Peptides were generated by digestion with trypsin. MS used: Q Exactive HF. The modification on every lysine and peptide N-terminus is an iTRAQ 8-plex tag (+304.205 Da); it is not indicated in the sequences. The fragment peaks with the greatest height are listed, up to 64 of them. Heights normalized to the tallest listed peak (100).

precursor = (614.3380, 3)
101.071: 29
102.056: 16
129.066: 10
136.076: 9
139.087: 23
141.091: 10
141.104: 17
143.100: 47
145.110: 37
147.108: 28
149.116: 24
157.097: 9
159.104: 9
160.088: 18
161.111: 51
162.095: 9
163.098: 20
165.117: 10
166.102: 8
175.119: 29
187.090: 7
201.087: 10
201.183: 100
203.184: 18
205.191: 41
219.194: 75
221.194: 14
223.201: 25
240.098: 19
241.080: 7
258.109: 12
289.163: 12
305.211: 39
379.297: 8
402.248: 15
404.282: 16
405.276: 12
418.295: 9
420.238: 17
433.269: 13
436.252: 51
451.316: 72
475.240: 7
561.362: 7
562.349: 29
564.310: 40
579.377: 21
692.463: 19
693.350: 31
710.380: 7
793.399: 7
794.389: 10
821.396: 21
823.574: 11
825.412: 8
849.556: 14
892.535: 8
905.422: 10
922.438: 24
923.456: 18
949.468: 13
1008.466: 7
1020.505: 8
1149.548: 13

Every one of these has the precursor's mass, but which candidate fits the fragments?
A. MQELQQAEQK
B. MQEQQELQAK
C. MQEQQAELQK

Candidate C: MQEQQAELQK.

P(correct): 0.99
Fragment ions: 451.316 = y1, 579.377 = y2, 692.463 = y3, 892.535 = y5, 436.252 = b1, 564.310 = b2, 693.350 = b3, 949.468 = b5, 1020.505 = b6, 1149.548 = b7, 561.362 = y2-H2O, 562.349 = y2-NH3, 402.248 = y4-H2O++, 101.071 = Q immonium, 102.056 = E immonium, 305.211 = whole tag